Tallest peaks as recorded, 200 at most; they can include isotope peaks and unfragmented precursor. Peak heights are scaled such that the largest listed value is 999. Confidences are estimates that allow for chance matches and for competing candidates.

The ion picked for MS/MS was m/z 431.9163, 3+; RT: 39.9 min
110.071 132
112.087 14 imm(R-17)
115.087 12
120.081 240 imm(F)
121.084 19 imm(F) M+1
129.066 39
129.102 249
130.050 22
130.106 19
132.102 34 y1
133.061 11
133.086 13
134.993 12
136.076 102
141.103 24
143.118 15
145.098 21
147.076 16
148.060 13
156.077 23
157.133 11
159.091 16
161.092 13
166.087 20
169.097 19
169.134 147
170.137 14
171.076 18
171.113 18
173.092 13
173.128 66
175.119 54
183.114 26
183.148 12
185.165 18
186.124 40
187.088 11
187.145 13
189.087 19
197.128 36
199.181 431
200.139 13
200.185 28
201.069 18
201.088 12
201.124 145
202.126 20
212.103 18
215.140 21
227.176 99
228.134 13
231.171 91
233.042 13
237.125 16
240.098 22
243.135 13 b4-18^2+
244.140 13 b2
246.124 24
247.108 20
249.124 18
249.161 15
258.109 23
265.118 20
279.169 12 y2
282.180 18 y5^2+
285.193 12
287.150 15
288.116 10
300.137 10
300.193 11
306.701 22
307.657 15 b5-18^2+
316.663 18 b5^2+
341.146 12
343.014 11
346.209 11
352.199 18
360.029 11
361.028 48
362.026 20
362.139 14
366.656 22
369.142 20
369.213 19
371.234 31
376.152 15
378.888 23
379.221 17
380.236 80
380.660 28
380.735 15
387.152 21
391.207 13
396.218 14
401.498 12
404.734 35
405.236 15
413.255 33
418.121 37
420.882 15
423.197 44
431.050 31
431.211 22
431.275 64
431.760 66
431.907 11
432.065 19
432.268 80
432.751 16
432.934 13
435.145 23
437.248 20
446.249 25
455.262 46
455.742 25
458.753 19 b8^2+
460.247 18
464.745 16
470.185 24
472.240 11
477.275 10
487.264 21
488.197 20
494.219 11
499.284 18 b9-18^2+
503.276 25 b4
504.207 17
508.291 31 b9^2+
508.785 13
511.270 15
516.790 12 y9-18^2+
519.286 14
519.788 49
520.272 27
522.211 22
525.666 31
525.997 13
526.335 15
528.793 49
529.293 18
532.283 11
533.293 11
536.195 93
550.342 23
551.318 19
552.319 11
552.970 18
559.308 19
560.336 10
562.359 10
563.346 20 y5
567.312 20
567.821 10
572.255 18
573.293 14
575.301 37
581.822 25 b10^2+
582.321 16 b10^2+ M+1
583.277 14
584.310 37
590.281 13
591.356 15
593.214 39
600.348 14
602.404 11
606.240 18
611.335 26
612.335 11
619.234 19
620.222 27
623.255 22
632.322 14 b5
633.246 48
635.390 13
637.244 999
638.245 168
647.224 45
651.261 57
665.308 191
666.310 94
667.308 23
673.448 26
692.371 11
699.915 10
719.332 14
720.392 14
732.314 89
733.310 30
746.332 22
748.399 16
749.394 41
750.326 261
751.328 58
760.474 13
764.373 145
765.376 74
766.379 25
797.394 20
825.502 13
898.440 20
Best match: SRMKEVGKVFL
Posterior probability: 90%
Lower-ranked matches: none
Mods: none | Theoretical neutral mass: 1292.7275 Da | Error: -0.3 ppm | Intensity explained: 7% | Source protein: Cytosolic purine 5'-nucleotidase (NT5C2, P49902)

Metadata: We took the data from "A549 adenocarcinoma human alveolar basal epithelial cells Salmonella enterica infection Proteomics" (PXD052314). Species listed for the study: Escherichia coli and Homo sapiens. Experimental condition: strain: A549; material: cells. Protease treatment was omitted before the peptides were measured. Instrument = Orbitrap Exploris 480; fragmentation = HCD.